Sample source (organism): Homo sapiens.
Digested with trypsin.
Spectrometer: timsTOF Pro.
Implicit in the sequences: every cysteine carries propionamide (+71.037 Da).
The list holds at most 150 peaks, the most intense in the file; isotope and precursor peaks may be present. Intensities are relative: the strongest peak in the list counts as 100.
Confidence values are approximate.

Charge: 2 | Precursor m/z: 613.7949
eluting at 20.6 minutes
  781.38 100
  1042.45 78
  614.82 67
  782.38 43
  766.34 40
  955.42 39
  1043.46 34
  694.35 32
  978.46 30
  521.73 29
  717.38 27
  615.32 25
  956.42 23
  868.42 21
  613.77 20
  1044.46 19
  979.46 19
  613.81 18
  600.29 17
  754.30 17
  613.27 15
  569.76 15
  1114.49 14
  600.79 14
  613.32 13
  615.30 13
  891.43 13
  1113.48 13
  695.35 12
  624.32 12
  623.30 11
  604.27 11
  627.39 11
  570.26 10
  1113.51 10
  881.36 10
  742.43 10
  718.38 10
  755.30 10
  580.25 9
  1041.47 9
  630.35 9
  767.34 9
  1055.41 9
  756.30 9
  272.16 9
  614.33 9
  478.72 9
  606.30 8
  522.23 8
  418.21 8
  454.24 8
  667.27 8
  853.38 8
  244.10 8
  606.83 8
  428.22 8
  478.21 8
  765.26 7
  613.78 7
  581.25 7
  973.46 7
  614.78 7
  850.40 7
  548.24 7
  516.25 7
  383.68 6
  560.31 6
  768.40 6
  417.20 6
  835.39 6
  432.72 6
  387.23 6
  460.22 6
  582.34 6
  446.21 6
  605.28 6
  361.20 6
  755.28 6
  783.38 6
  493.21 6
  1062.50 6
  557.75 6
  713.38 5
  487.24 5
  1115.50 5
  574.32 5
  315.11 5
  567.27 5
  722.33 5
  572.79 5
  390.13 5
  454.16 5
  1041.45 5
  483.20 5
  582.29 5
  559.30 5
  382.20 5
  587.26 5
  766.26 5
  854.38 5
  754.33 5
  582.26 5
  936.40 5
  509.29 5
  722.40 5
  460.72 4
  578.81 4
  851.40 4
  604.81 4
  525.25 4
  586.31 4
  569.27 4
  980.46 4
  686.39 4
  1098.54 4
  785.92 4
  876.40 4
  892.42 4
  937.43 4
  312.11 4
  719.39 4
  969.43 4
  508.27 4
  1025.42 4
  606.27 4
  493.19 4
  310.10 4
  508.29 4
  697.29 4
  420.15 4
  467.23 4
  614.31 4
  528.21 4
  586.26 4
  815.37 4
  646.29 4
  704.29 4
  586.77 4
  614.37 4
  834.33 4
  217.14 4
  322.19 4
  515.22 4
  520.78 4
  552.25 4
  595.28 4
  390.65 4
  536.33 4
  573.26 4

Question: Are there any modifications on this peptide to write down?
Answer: Yes, namely oxidation on M8.

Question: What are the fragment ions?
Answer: 272.16 b3, 418.21 a4, 420.15 internal ASCS, 446.21 b4, 478.21 y8^2+, 508.29 y4, 521.73 y9^2+, 522.23 y9^2+ isotope, 548.24 y10-H2O^2+, 559.30 y5-CH4SO, 586.26 b6-H2O, 604.27 b6, 605.28 precursor-NH3^2+, 606.27 y5-NH3, 623.30 y5, 630.35 y6-CH4SO, 694.35 y6, 695.35 y6 isotope, 717.38 y7-CH4SO, 718.38 y7-CH4SO isotope, 719.39 y7-CH4SO 2nd isotope, 781.38 y7, 782.38 y7 isotope, 783.38 y7 2nd isotope, 891.43 y8-CH4SO, 892.42 y8-CH4SO isotope, 955.42 y8, 956.42 y8 isotope, 978.46 y9-CH4SO, 979.46 y9-CH4SO isotope, 980.46 y9-CH4SO 2nd isotope, 1025.42 y9-NH3, 1042.45 y9, 1043.46 y9 isotope, 1044.46 y9 2nd isotope, 1113.48 y10

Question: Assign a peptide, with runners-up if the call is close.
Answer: LASCSADM[Oxidation]TIK
Estimated confidence: 0.99